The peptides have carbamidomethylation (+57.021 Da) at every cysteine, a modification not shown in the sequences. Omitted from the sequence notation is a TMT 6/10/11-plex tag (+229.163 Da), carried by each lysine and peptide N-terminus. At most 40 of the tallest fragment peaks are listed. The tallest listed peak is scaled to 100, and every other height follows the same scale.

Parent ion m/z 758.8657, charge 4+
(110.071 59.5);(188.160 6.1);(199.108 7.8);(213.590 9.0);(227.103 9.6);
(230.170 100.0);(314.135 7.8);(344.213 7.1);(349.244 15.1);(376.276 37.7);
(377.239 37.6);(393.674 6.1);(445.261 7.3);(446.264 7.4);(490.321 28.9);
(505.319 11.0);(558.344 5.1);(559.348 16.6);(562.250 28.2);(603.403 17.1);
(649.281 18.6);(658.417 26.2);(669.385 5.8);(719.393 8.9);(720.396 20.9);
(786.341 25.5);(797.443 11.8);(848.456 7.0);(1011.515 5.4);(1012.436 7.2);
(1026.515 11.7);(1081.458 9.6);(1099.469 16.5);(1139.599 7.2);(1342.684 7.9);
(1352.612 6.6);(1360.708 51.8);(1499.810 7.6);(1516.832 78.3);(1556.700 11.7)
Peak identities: 376.276 = y1 +K | 490.321 = y2 +N | 603.403 = y3 +L | 562.250 = b3 +CGD | 649.281 = b4 +S | 786.341 = b5 +H | 393.674 = b5^2 | 1012.436 = b7 +PE | 1099.469 = b8 +S | 1352.612 = b11 +PVG | 1556.700 = b13 +FG | 1081.458 = b8-18 | 314.135 = internal PES | 110.071 = immonium H | 230.170 = intact tag
Leading candidate: CGDSHPESPVGFGHMSTTGCVLNK
Chance of being right: 90%
Alternatives: none in contention
Mods: only the fixed ones
Share of listed intensity explained: 49%
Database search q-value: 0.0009
Source protein: Choline/ethanolaminephosphotransferase 1 (CEPT1, Q9Y6K0)
Protein positions: 11-34
Taxon: Homo sapiens
Precursor neutral mass: 3031.434 Da
Residues the ladder does not order: C1-D3, P6-E7, P9-G11, F12-G13, H14-V21

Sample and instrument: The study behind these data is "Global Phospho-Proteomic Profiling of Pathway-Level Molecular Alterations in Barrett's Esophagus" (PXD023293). Organism: Homo sapiens. Recorded for this sample: material: esophageal biopsy; multiplexed: Barrett's esophagus, paired adjacent normal and non-Barrett's control biopsies. The enzyme used for digestion was trypsin. Note that the instrument was Q Exactive HF-X. Fragment m/z values are singly charged equivalents where a charge could be assigned, and as recorded otherwise.